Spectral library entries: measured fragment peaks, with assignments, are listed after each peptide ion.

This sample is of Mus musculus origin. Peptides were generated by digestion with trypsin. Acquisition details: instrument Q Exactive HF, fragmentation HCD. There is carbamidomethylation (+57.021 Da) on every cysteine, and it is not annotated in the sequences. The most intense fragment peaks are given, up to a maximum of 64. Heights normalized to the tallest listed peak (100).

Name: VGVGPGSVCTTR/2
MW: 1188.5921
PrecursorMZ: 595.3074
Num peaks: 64
84.045 18
84.081 24
86.097 67
101.071 21
102.055 10
110.072 39
127.087 18 GP-CO internal
129.103 94 a2
130.086 13
136.076 15
147.113 17
155.082 26 GP internal
157.097 31 b2
175.120 33 y1
186.088 13
199.181 25
211.144 17
211.896 12
212.103 11 GPG internal
214.119 12 GVG internal
217.135 11
256.166 11 b3
272.088 12
285.136 16
290.100 23
299.172 11
304.162 16
313.188 10 b4
356.072 10
357.068 13
361.136 24
429.721 12
439.214 94 y8^2
458.720 15 y9-H2O^2
467.286 18
467.725 71 y9^2
472.236 18
517.248 15
536.765 12 y11-H2O^2
537.247 43 y4
546.774 13
556.766 14
565.275 64
571.777 19
577.774 11
580.286 25
586.290 56
586.782 47
636.320 25 y5
659.372 33
723.350 30 y6
730.410 46
746.373 12
753.344 10
754.356 16
755.386 17
780.366 56 y7
829.475 14
833.408 40
877.422 100 y8
904.506 11
934.440 88 y9
946.386 20
961.466 21
Confidence: 0.90

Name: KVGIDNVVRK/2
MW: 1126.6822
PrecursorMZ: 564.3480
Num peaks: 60
84.081 66 immonium K-NH3
86.097 19 immonium L/I
97.737 2
100.055 3
101.108 6 a1
101.630 3
107.816 2
110.072 19
129.102 100 y1-H2O
130.086 4 y1-NH3
131.919 3
138.067 4
147.113 6 y1
170.930 2
175.119 11
178.134 5
183.150 12
200.177 3 a2
210.161 4 b2-H2O
211.144 5 b2-NH3
223.155 49
225.119 2
228.171 7 b2
235.106 2
245.096 3
251.150 49
294.149 3
303.962 6
350.691 3
370.284 7 a4
398.226 4
398.279 4 b4
407.233 7
450.770 8 y8^2
451.266 4
474.273 11
483.285 3
491.298 4 b9^2
491.788 5 y9-NH3^2
500.216 5
500.300 39 y9^2
513.306 5 b5
538.268 15
555.343 5 prec-H2O^2
555.837 15 prec-NH3^2
602.327 5
615.395 17 y5
700.372 3
730.419 23 y6
731.435 4
772.434 12
781.361 4
814.443 15
829.649 3
843.515 4 y7
871.507 9
878.443 26
900.526 70 y8
901.714 3
999.594 22 y9
Confidence: 0.99